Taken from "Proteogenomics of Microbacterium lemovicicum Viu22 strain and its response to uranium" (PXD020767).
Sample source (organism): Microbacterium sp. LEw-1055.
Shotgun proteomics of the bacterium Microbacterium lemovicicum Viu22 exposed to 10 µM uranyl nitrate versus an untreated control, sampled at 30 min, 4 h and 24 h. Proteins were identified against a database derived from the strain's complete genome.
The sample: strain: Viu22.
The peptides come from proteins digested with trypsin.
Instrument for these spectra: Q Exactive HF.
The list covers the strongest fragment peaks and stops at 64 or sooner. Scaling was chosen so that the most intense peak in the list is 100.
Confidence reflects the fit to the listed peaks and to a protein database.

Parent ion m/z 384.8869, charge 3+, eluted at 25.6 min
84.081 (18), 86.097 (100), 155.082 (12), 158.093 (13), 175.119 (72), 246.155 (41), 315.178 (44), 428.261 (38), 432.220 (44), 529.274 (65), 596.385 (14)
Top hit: TGRIPVPGEAR, 99%
PTMs: none
Calculated monoisotopic mass: 1151.6411 Da
Precursor mass error: -1.9 ppm
Intensity explained: 93%
Backbone bonds with an ion: 6 of 10
Labelled peaks: imm L/I = 86.097, PG internal = 155.082, b3^2 = 158.093, y1 = 175.119, y2 = 246.155, b3 = 315.178, b4 = 428.261, y4 = 432.220, y5 = 529.274